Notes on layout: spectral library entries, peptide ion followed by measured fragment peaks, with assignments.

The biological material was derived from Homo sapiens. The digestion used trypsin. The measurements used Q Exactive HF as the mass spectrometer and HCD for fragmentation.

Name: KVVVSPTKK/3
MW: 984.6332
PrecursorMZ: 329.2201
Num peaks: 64
70.066 16 immonium P
72.081 20 immonium V
74.061 2 y1²⁺
84.045 3
84.081 100 immonium K-NH3
85.065 2
86.097 21
98.985 15
101.108 2 a1
102.055 3
110.072 10
112.087 3
120.081 3
129.102 33 y1-H2O
130.087 9 y1-NH3
136.076 12
141.102 2
142.087 2
143.118 2
147.113 12 y1
157.109 2
171.149 5
174.992 5
175.119 11
176.989 2
183.149 5
199.144 2
205.465 3
230.151 3
234.934 3
237.158 4 y4²⁺
275.208 2 y2
280.674 2 y5²⁺
282.840 2
288.203 6
297.672 6
304.162 2
310.213 3 b3-NH3
312.202 5
317.539 2
323.172 12
327.240 3 b3
346.976 2
347.189 3
369.190 2
376.256 4 y3
387.272 2
409.282 2 b4-NH3
411.201 2
419.712 2
420.207 4
426.307 5 b4
427.709 3
428.719 20
436.223 8
473.312 8 y4
519.269 4
545.339 2
560.344 4 y5
659.416 3 y6
682.328 2
693.370 3
710.328 7
728.342 3
Probability correct: 0.99

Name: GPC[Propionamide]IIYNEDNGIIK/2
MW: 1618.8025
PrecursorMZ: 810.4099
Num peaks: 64
120.081 8
127.087 25 a2
129.102 20 y1-H2O
130.032 6
130.086 9 y1-NH3
136.076 14 immonium Y
147.059 35
147.113 20 y1
155.082 28 b2
173.092 5
175.119 5
200.103 5
201.087 8
224.103 28
226.119 5
244.111 5 int(PC[Propionamide]-CO)
244.166 6
260.144 11 int(C[Propionamide]I-CO)
260.197 22 y2
272.106 12 int(PC[Propionamide])
280.166 5
288.137 6 int(C[Propionamide]I)
301.132 15 a3
309.193 38
323.171 8
329.128 100 b3
337.188 60
385.190 6 int(PC[Propionamide]I)
414.217 17 a4
422.276 5
430.303 10 y4
442.214 28 b4
450.272 15
527.304 17 a5
544.346 23 y5
555.298 10 b5
626.238 4
659.376 14 y6
693.250 5
712.283 5
754.786 7
770.382 4
772.286 5
778.334 5
782.382 8
788.426 15
789.278 8
793.370 4
801.893 5 p-NH3²⁺
806.335 8
874.395 4
885.417 5
902.460 43 y8
919.413 8
947.440 5
1020.566 5
1048.501 7 y9-NH3
1049.486 5
1065.521 98 y9
1089.526 4
1161.589 7 y10-NH3
1178.607 89 y10
1291.691 28 y11
1465.742 11 y12
Probability correct: 0.99